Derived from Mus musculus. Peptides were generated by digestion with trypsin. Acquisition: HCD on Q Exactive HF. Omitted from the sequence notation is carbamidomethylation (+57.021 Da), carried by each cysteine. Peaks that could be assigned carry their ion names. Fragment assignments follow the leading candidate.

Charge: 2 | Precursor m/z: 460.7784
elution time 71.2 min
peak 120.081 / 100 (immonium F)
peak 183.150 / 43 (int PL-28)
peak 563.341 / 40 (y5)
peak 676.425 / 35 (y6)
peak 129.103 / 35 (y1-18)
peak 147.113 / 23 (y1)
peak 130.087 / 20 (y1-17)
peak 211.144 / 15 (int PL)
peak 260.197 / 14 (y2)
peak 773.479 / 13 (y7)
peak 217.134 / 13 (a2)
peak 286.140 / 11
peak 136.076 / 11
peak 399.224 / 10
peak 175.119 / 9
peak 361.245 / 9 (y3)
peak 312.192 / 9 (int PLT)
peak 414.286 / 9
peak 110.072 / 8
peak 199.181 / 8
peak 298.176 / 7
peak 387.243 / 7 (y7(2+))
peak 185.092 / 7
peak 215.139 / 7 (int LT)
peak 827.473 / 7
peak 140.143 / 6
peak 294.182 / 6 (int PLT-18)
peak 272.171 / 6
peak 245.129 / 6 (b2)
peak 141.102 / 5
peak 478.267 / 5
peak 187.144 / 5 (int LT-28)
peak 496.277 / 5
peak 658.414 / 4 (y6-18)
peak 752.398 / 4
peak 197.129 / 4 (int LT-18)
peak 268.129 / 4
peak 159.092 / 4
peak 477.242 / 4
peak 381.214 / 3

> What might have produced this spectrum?
FPLTTTLK
Probability: 99%